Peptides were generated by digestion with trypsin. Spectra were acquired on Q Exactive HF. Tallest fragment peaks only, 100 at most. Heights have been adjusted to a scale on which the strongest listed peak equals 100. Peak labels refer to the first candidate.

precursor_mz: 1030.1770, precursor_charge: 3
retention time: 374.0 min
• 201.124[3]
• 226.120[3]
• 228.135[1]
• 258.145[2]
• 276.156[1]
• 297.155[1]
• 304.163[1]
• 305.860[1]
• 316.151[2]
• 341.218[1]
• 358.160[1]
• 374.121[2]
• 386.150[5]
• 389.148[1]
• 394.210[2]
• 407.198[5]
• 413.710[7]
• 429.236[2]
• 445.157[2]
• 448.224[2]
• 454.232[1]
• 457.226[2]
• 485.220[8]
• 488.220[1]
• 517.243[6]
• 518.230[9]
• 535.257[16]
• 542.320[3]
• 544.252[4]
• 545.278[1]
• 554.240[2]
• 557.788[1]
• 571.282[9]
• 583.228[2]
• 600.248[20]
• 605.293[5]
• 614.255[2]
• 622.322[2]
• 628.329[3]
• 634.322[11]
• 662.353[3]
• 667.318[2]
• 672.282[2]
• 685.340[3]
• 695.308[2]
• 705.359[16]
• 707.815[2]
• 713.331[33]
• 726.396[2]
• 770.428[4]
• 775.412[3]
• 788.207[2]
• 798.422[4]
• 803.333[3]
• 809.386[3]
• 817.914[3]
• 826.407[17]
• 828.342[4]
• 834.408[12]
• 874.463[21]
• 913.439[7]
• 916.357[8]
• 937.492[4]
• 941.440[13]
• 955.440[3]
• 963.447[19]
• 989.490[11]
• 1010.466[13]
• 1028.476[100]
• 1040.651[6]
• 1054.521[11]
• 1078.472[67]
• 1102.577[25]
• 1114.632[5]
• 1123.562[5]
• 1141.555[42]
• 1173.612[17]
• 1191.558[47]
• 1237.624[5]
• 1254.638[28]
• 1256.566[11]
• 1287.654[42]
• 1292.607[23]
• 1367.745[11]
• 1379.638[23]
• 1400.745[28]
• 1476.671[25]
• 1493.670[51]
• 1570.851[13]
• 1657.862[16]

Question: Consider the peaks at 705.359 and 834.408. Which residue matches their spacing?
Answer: The interval measures 129.049 and matches glutamate (E), residue mass 129.043.

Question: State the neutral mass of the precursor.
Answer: Computed: 3087.509 Da. Method: (m/z − 1.00728) × 3.

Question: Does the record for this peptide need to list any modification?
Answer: Yep: carbamidomethylation on C5.

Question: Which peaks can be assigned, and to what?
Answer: a2 (201.124), internal PQ (226.120), internal LN (228.135), y2-H2O (258.145), y2 (276.156), internal LSD (316.151), internal LLN (341.218), internal IDE (358.160), internal DEE (374.121), internal PQC(cam) (386.150), internal QME (389.148), y3 (407.198), internal DILS (429.236), internal DEEA (445.157), b4 (454.232), internal PQC(cam)V (485.220), internal C(cam)VDI (488.220), y4-H2O (517.243), y4-NH3 (518.230), y4 (535.257), internal PQC(cam)VD (600.248), b5 (614.255), y5 (634.322), b6-H2O (695.308), y6 (705.359), b6 (713.331), y7 (834.408), b8 (941.440), y8 (963.447), b9 (1054.521), y9 (1078.472), b10-H2O (1123.562), b10 (1141.555), y10 (1191.558), b11 (1256.566), y11 (1292.607), y12 (1379.638), y13-NH3 (1476.671), y13 (1493.670)

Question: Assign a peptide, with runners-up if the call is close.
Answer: DIPQC(cam)VDILSDILLNSTIDEEAVQMEK (confidence 98%)

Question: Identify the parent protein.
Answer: Mitochondrial processing peptidase (BN1205_061100, A0A0F7V839, Toxoplasma gondii), residues 161 to 187 (not unique: other genes encoding it, 1).

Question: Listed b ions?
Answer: b4, b5, b6, b8, b9, b10 and b11.

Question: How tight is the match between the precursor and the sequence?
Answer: With a calculated m/z of 1030.1737, the error comes to +3.2 ppm.

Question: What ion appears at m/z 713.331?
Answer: You are looking at b6 at m/z 713.331, which corresponds to the first 6 residues (DIPQCV), charge 1+.